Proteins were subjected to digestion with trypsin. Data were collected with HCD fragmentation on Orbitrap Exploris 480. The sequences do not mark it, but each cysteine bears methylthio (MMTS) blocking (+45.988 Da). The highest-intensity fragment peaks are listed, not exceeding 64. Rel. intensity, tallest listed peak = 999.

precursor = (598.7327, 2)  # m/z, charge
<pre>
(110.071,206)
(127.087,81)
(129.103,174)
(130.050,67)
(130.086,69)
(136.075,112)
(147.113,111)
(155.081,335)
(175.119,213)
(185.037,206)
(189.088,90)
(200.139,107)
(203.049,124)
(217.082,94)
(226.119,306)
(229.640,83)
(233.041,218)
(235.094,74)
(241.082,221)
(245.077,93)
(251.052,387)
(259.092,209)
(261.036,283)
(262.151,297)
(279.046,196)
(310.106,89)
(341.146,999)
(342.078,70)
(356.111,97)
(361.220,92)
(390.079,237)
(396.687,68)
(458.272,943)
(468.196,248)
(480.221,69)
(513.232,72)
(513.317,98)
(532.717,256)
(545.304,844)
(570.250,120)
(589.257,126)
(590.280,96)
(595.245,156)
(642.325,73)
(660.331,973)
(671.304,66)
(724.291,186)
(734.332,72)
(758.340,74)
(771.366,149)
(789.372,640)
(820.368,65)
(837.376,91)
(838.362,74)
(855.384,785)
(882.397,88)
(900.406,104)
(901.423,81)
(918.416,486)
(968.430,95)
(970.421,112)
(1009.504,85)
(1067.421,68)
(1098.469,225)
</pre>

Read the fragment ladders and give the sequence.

For precursor m/z 598.7327 and charge 2+: neutral mass 1195.451 Da.

Reading the y ions from the C-terminus, with water plus a proton (19.018) as the start:
y1 175.119: +156.101 = R
y2 262.151: +87.032 = S
y3 361.220: +99.069 = V
y4 458.272: +97.052 = P
y5 545.304: +87.032 = S
y6 660.331: +115.027 = D
y7 789.372: +129.041 = E
y8 918.416: +129.044 = E
y9 1067.421: +149.005 = C(+45.99)
From the last y ion up to MH+: 129.04 = E

The peptide matched here is ECEEDSPVSR; its mass is calculated as 1195.449 Da.

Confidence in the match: 99%
Annotation: y1 (175.119), internal ED-CO (217.082), internal EE-H2O (241.082), internal ED (245.077), a2 (251.052), internal EE (259.092), b2-H2O (261.036), y2 (262.151), b2 (279.046), y3 (361.220), b3-H2O (390.079), y4 (458.272), y5 (545.304), y6-H2O (642.325), y6 (660.331), y7-H2O (771.366), y7 (789.372), y8-H2O (900.406), y8 (918.416), y9 (1067.421)